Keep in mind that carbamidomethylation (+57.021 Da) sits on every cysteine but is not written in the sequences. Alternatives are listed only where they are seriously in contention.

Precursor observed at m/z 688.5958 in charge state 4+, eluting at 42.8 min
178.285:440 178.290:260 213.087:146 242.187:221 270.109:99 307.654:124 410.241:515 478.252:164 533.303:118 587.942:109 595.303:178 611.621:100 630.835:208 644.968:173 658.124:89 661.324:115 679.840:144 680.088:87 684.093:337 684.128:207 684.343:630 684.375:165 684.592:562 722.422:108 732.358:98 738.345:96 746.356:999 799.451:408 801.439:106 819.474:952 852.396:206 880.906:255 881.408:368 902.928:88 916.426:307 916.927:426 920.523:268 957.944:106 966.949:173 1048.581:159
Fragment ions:
mz,ion
722.422,y6+
819.474,y7+
410.241,y7++
920.523,y8+
1048.581,y10+
630.835,y12++
307.654,b5++
478.252,b8++
595.303,b10++
746.356,b13++
852.396,b15++
880.906,b16++
916.426,b17++
966.949,b18++
644.968,b18+++
957.944,b18-H2O++
684.093,prec-H2O++++
684.343,prec-NH3++++
213.087,int. PD
270.109,int. PDG
684.592,prec-NH3++++ M+1
881.408,b16++ M+1
916.927,b17++ M+1
Call: RRGEDIIDFSMGNPDGATPPHIVEK - strong, 90%
Monoisotopic mass: 2750.3446 Da
Precursor mass error: +3.4 ppm
Share of listed intensity explained: 72%

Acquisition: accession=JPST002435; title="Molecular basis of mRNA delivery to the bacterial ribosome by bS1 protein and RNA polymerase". Material from Escherichia coli was analysed. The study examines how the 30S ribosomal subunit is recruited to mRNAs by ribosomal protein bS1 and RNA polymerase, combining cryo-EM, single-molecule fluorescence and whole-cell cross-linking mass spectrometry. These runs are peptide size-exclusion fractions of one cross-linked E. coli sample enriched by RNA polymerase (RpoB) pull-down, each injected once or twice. Recorded for this sample: fraction: peptide SEC fraction 7. Cleaved with trypsin. Acquired on Orbitrap Fusion Lumos with HCD.